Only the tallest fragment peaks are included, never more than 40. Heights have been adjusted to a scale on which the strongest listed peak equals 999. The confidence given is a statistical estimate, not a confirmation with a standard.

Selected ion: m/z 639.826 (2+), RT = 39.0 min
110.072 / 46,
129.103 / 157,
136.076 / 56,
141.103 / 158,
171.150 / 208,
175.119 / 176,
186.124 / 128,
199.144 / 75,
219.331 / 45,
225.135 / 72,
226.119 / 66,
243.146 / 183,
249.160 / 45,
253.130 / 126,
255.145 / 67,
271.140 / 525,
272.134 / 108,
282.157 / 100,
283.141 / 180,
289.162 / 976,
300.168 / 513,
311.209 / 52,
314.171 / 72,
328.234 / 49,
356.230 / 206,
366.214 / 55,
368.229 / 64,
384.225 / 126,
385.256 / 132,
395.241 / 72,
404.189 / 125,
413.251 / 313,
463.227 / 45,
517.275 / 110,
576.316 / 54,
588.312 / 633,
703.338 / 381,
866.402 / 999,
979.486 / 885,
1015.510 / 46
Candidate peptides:
1) GK[GG]IYDALDNR - firm, 99%
Mods: a diglycine remnant of ubiquitin on K2
Monoisotopic mass: 1277.6364 Da
Share of listed intensity explained: 72%
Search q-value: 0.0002
Organism: Homo sapiens
Neutral mass: 1277.637 Da
What each peak is:
- 136.076: imm Y
- 175.119: y1
- 272.134: y2-NH3
- 282.157: b2-H2O
- 283.141: b2-NH3
- 289.162: y2
- 300.168: b2
- 328.234: int K[GG]I-CO
- 356.230: int K[GG]I
- 385.256: a3
- 395.241: b3-H2O
- 404.189: y3
- 413.251: b3
- 517.275: y4
- 576.316: b4
- 588.312: y5
- 703.338: y6
- 866.402: y7
- 979.486: y8

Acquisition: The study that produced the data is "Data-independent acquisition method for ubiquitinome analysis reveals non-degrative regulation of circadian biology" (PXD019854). This sample is of Homo sapiens origin. Recorded for this sample: strain: U2OS; material: cells; treatment: MG132 (proteasome inhibitor); dose: 10 µM; time: 4 h; medium: DMEM with 10% fetal bovine serum; extract: diGly (K-ε-GG) antibody enrichment; fraction: pool P1. The proteins were cleaved with trypsin. How were the spectra acquired? On Q Exactive, using HCD.